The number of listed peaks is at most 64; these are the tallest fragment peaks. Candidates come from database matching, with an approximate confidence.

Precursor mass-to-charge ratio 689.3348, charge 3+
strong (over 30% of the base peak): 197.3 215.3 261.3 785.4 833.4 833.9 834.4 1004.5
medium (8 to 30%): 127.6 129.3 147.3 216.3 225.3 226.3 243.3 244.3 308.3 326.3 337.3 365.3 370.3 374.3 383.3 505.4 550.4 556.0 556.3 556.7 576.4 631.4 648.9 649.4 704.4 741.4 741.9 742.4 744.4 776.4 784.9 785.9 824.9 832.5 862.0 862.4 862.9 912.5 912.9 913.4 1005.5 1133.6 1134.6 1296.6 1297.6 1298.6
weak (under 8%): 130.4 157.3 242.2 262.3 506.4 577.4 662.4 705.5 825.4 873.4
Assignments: 147.3 [y1 +K] | 261.3 [y2 +N] | 374.3 [y3 +I] | 505.4 [y4 +M] | 576.4 [y5 +A] | 704.4 [y6 +Q] | 832.5 [y7 +K] | 1004.5 [y9 +GD] | 1133.6 [y10 +E] | 1296.6 [y11 +Y] | 648.9 [y11²⁺] | 741.4 [y13²⁺ +GQ] | 784.9 [y14²⁺ +S] | 833.4 [y15²⁺ +P] | 556.3 [y15³⁺] | 862.0 [y16²⁺ +G] | 912.5 [y17²⁺ +T] | 243.3 [b2 +EL] | 326.3 [b3-H2O] | 383.3 [b4-H2O] | 215.3 [a2] | 506.4 [y4 M+1] | 577.4 [y5 M+1] | 705.5 [y6 M+1] | 1005.5 [y9 M+1] | 1134.6 [y10 M+1] | 1297.6 [y11 M+1]
Candidate peptides:
- ELTGPSGQYEGDKQAMINK: 0.99
Modified residues: none
Formula: C87H140N24O32S
Monoisotopic mass: 2064.9786 Da
Explained intensity: 51%
Backbone bonds with an ion: 15 of 18
Taxon: Trichodesmium erythraeum
Observed mass: 2064.983 Da

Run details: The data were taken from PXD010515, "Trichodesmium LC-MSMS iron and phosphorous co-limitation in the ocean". Sample: Trichodesmium erythraeum IMS101. Sample conditions: strain: IMS101. The enzyme used for digestion was trypsin. The data come from Orbitrap Fusion. Fragments were measured at unit resolution, so match them within 0.5 m/z.